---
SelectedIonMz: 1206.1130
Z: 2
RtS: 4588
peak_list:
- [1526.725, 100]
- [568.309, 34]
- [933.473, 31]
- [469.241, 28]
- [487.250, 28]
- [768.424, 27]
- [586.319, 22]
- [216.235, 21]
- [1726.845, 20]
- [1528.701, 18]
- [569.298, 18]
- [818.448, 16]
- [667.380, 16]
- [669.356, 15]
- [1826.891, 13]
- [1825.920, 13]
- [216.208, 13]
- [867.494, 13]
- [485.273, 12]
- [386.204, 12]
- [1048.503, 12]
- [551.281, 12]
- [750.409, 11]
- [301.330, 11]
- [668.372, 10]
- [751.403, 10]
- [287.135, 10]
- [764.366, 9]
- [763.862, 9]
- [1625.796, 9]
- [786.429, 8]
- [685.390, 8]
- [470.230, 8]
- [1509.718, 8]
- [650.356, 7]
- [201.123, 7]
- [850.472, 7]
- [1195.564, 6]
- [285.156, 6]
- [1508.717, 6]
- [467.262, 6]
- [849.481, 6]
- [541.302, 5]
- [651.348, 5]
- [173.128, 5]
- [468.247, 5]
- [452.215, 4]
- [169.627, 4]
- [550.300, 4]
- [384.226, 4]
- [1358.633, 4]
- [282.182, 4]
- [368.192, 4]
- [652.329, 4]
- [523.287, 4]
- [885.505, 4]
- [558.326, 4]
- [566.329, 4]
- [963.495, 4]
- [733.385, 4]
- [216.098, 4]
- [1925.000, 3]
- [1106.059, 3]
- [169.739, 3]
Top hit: TVTNAVVTVPAYFN[Deamidated]DSQRQATK (99%)
Molecular formula: C105H167N29O36 | Mass error: -0.6 ppm | Matched intensity: 70% | Bond coverage: 11 of 21 | From protein: Heat shock cognate 71 kDa protein (Hspa8, P63017) | Residues whose order the peaks leave open: T1-V2, T3-A5, P10-A11, S16-K22
Ions assigned:
* 1526.725 = y13
* 568.309 = b6-H2O
* 933.473 = y8
* 469.241 = b5-H2O
* 487.250 = b5
* 768.424 = b8-H2O
* 586.319 = b6
* 1726.845 = y15
* 569.298 = b6-NH3
* 818.448 = y7
* 667.380 = b7-H2O
* 1825.920 = y16
* 867.494 = b9-H2O
* 386.204 = int. VTNA
* 1048.503 = y9
* 668.372 = b7-NH3
* 287.135 = int. TNA
* 764.366 = y13++ isotope
* 763.862 = y13++
* 1625.796 = y14
* 786.429 = b8
* 685.390 = b7
* 470.230 = b5-NH3
* 1509.718 = y13-NH3
* 201.123 = b2
* 1195.564 = y10
* 285.156 = int. NAV
* 1508.717 = y13-H2O
* 173.128 = a2
* 384.226 = int. NAVV
* 1358.633 = y11
* 885.505 = b9
* 558.326 = a6
* 216.098 = int. TN
* 1925.000 = y17
* 1106.059 = y20++

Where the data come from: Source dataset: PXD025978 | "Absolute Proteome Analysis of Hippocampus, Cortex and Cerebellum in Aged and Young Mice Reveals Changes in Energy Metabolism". The sample analysed here came from Mus musculus. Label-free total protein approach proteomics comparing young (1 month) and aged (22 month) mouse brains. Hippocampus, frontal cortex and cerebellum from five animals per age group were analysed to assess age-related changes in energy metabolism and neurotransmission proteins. Experimental condition: strain: C57BL/10J; extract: SDS lysate, MED FASP LysC and trypsin digest. The digestion used trypsin. Acquisition: HCD on Q Exactive HF.